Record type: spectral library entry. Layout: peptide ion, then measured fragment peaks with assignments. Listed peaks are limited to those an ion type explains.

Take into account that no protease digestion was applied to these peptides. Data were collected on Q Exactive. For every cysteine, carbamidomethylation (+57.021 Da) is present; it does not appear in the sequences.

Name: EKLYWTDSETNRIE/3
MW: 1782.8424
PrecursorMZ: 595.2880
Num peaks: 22
148.061 17 y1
159.092 31 Imm-W
189.087 21 internal-TD-CO
199.072 5 internal-TD-H2O
217.082 28 internal-TD
240.135 24 b2-H2O
258.146 6 b2
288.135 5 internal-WT
353.220 11 b3-H2O
371.229 13 b3
417.247 5 y3
516.282 15 b4-H2O
531.290 29 y4
534.294 5 b4
632.337 100 y5
702.361 17 b5-H2O
743.373 5 y6-H2O
761.379 22 y6
830.405 13 y7-H2O
848.411 37 y7
945.430 6 y8-H2O
963.439 30 y8
Assignment confidence: 99%

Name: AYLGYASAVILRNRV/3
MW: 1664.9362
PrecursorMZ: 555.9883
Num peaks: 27
171.113 1 internal-LG
193.097 6 internal-GY-CO
207.113 64 a2
221.092 7 internal-GY
235.108 29 b2
292.129 5 internal-GYA
334.176 4 internal-YLG
348.193 2 b3
385.752 1 y6^2
514.322 8 y9^2
527.304 2 y4-NH3
549.841 19 y10^2
631.373 16 y11^2
640.389 6 y5-NH3
650.878 1 y12-H2O^2
651.371 3 y12-NH3^2
659.884 100 y12^2
707.417 1 y13-H2O^2
716.425 71 y13^2
753.474 14 y6-NH3
797.959 4 y14^2
852.543 8 y7-NH3
923.584 5 y8-NH3
1010.608 7 y9-NH3
1027.631 1 y9
1081.649 5 y10-NH3
1098.683 1 y10
Assignment confidence: 99%

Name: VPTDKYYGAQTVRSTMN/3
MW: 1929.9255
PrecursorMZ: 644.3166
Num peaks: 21
169.134 30 a2
197.129 36 b2
264.101 12 y2
314.135 24 internal-PTD
442.230 33 internal-PTDK
591.255 12 y5-NH3
608.283 28 y5
690.327 26 y6-NH3
704.356 14 b6
707.352 47 y6
768.358 13 internal-PTDKYY
791.378 96 y7-NH3
808.400 100 y7
907.925 13 y16-NH3^2
916.436 23 y16^2
919.432 29 y8-NH3
936.460 46 y8
1047.494 32 y10-NH3
1064.516 31 y10
1210.549 33 y11-NH3
1227.582 42 y11
Assignment confidence: 99%